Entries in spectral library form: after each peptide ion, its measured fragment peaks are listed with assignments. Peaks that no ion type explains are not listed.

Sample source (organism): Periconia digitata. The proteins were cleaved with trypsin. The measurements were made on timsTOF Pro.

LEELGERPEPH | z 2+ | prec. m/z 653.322
596.780 0.015 "y10++"
635.321 0.012 "y5"
821.377 0.054 "y7"
827.419 0.012 "b7"
934.471 0.014 "y8"
1053.516 0.045 "b9"
1063.506 0.070 "y9"
1305.632 1.000 "precursor"
Est. probability: 99%

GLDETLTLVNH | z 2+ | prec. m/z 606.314
286.137 0.097 "b3"
328.111 0.060 "internal-DET-H2O"
346.119 0.068 "internal-DET"
352.156 0.044 "y3-NH3"
369.180 0.125 "y3"
415.176 0.091 "b4"
427.285 0.038 "internal-LTLV"
459.202 0.027 "internal-LDET"
482.268 0.301 "y4"
498.219 0.088 "b5-H2O"
516.225 0.141 "b5"
565.306 0.032 "y5-H2O"
566.288 0.081 "y5-NH3"
583.315 0.950 "y5"
601.316 0.029 "a6"
611.298 0.120 "b6-H2O"
629.313 0.075 "b6"
678.388 0.030 "y6-H2O"
679.373 0.063 "y6-NH3"
696.398 0.857 "y6"
712.344 0.095 "b7-H2O"
730.361 0.073 "b7"
797.448 1.000 "y7"
825.429 0.044 "b8-H2O"
843.446 0.044 "b8"
908.476 0.141 "y8-H2O"
924.496 0.027 "b9-H2O"
926.488 0.456 "y8"
1023.502 0.211 "y9-H2O"
1041.515 0.900 "y9"
Est. probability: 99%